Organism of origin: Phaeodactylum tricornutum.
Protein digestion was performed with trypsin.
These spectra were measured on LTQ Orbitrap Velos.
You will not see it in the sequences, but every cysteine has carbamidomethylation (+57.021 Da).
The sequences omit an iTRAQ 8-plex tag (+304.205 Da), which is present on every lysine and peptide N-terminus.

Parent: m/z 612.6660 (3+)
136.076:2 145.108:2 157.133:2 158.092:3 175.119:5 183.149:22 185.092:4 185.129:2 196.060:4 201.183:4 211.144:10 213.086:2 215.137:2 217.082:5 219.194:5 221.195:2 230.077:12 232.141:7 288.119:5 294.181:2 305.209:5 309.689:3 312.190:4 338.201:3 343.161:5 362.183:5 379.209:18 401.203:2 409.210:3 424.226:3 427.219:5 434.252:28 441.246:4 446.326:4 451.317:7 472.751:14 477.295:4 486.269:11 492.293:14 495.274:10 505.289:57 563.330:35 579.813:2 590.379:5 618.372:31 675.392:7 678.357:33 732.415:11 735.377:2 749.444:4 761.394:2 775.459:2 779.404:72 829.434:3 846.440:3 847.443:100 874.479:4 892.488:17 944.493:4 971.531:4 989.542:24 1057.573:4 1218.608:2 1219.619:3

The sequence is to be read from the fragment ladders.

Precursor m/z = 612.6660, charge = 3+, neutral mass = 1834.976 Da.

From the C-terminus, the y series, with water plus one proton (19.018) as its origin:
y1 175.119: +156.101 = R
y2 232.141: +57.022 = G
y3 379.209: +147.068 = F
y4 492.293: +113.084 = L/I
y5 563.330: +71.037 = A
y6 678.357: +115.027 = D
y7 779.404: +101.047 = T
y8 892.488: +113.084 = L/I
y9 989.542: +97.054 = P
y? 1218.608: +229.066 = possibly D + N
Step from the last y ion to MH+: 617.38 = an unassigned stretch

b fragments, read from the N-terminus, starting with one proton (1.007):
b1 434.252: +433.245 = E with the terminal +304.21
b2 505.289: +71.037 = A
b3 618.372: +113.083 = L/I
b4 675.392: +57.020 = G
b5 732.415: +57.023 = G
b6 847.443: +115.028 = D
b7 944.493: +97.050 = P
b8 1057.573: +113.080 = L/I

It matches EAIGGDPLTDALFGR, which is 1834.973 Da by calculation. These steps cannot tell L from I.

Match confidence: very strong, 99%
Ions assigned:
- 175.119: y(1)
- 232.141: y(2)
- 379.209: y(3)
- 492.293: y(4)
- 563.330: y(5)
- 678.357: y(6)
- 779.404: y(7)
- 892.488: y(8)
- 989.542: y(9)
- 495.274: y(9)(2+)
- 1218.608: y(12)
- 434.252: b(1)
- 505.289: b(2)
- 618.372: b(3)
- 675.392: b(4)
- 732.415: b(5)
- 847.443: b(6)
- 944.493: b(7)
- 1057.573: b(8)
- 158.092: y(1)-NH3
- 362.183: y(3)-NH3
- 761.394: y(7)-H2O
- 874.479: y(8)-H2O
- 971.531: y(9)-H2O
- 486.269: y(9)-H2O(2+)
- 829.434: b(6)-H2O
- 477.295: a(2)
- 590.379: a(3)
- 157.133: int(AI-CO)
- 183.149: int(PL-CO)
- 185.092: int(DP-CO)
- 185.129: int(AI)
- 211.144: int(PL)
- 213.086: int(DP)
- 215.137: int(LT)
- 217.082: int(TD)
- 230.077: int(GGD)
- 288.119: int(TDA)
- 294.181: int(PLT-H2O)
- 312.190: int(PLT)
- 343.161: int(IGGD)
- 401.203: int(LTDA)
- 427.219: int(DPLT)
- 1219.619: y(12) isotope